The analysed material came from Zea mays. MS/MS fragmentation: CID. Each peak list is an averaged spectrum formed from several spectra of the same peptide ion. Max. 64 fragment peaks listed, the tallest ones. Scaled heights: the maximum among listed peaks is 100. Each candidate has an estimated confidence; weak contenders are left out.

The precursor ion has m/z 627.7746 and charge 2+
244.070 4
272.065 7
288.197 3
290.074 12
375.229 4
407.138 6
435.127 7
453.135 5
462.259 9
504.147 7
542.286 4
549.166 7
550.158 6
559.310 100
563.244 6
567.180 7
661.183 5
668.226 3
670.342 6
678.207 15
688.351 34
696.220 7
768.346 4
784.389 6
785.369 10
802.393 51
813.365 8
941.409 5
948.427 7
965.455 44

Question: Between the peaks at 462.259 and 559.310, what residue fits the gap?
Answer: Between the peaks lies a gap of 97.051, matching proline (P), for which the residue mass is 97.053.

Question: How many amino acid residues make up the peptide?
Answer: It has 10 residues.

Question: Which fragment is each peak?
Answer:
272.065: b2-H2O
288.197: y2
290.074: b2
375.229: y3
435.127: b3-H2O
453.135: b3
462.259: y4
542.286: y5-NH3
549.166: b4-H2O
559.310: y5
563.244: y9(2+)
567.180: b4
668.226: a5
670.342: y6-H2O
678.207: b5-H2O
688.351: y6
696.220: b5
784.389: y7-H2O
785.369: y7-NH3
802.393: y7
948.427: y8-NH3
965.455: y8

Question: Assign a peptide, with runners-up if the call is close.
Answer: EC[Carbamidomethyl]YNEPSSLR
How sure: confident